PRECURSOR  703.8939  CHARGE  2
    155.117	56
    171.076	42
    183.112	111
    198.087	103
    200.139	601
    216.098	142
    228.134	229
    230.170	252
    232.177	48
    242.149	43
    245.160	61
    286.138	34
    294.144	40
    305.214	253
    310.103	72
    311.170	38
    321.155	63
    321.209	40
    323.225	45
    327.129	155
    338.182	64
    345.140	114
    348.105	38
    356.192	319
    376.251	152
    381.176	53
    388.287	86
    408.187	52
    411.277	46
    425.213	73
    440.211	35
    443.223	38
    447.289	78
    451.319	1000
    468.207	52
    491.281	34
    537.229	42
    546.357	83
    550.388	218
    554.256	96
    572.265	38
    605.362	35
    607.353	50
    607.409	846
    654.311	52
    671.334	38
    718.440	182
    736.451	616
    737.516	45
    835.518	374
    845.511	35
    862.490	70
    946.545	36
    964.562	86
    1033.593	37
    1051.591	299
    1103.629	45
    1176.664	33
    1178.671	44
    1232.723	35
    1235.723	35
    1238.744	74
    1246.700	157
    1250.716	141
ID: NLQSEVEGVK[TMTpro]
Assignment confidence: 99%
Theoretical neutral mass: 1405.7737 Da | Precursor error: -0.4 ppm | Explained intensity: 71% | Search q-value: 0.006 | Source protein: Vesicle-associated membrane protein 8 (Vamp8, O70404) | Organism: Mus musculus | Neutral mass: 1405.773 Da | Residues whose order the peaks leave open: N1-L2
Matched peaks:
| m/z | ion |
|---|---|
| 198.087 | QS-H2O internal |
| 200.139 | a2 |
| 216.098 | QS internal |
| 228.134 | b2 |
| 242.149 | LQ internal |
| 286.138 | VEG internal |
| 305.214 | intact tag |
| 327.129 | QSE-H2O internal |
| 338.182 | b3-H2O |
| 345.140 | QSE internal |
| 356.192 | b3 |
| 425.213 | b4-H2O |
| 443.223 | b4 |
| 451.319 | y1 |
| 550.388 | y2 |
| 554.256 | b5-H2O |
| 572.265 | b5 |
| 607.409 | y3 |
| 654.311 | b6-NH3 |
| 671.334 | b6 |
| 718.440 | y4-H2O |
| 736.451 | y4 |
| 835.518 | y5 |
| 946.545 | y6-H2O |
| 964.562 | y6 |
| 1051.591 | y7 |

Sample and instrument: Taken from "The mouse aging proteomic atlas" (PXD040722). The sample material stems from Mus musculus. The sample: strain: C57BL/6J; genotype: wild type; mixed in run: ages 6, 15, 24 and 30 months. enzyme=trypsin. The measurements were made on Orbitrap Fusion Lumos.